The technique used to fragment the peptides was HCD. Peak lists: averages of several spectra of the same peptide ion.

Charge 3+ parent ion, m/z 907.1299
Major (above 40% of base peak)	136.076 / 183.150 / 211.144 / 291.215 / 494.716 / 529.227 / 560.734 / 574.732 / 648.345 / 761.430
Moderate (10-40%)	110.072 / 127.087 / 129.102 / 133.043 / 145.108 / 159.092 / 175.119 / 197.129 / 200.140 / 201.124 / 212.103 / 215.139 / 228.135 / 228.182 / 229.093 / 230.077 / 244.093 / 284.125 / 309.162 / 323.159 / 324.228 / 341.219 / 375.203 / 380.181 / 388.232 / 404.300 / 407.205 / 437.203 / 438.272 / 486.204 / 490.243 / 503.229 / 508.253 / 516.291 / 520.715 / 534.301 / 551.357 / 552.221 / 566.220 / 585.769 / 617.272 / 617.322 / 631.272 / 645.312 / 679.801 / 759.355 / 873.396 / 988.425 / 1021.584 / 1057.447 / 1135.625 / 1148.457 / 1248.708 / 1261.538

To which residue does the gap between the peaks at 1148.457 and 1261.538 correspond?
Gap: 113.081 | Match: leucine or isoleucine (L/I) | Residue mass: 113.084

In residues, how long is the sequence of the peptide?
Residue count: 20.

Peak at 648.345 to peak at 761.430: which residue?
They sit 113.085 apart, and that matches leucine or isoleucine (L/I) (residue mass 113.084).

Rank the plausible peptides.
(+144.10)-FDTHNNDC(+57.02)IPIINLFLNENK(+144.10)
Estimated confidence: 0.99

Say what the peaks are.
291.215 y1+
494.716 b7++
574.732 b8++
183.150 internal IP-CO
211.144 internal IP
648.345 y4+
761.430 y5+
145.108 cleaved tag
228.135 internal IN
110.072 imm H
631.272 b9++
438.272 internal PIIN
534.301 y3+
407.205 b2+
437.203 b6++
988.425 b7+
380.181 b5++
486.204 b7-NH3++
516.291 y3-H2O+
645.312 b4+
1148.457 b8+
1261.538 b9+
200.140 internal IN-CO
1135.625 y8+
759.355 b5+
341.219 internal IIN
617.322 a4+
324.228 internal IPI
375.203 internal NLF
388.232 y2-NH3+
229.093 internal NN
490.243 b3-H2O+
508.253 b3+
133.043 imm C(cam)
566.220 b8-NH3++
551.357 internal PIINL
244.093 internal NE
1021.584 y7+
679.801 b10++
1248.708 y9+
873.396 b6+
323.159 b4++
230.077 internal ND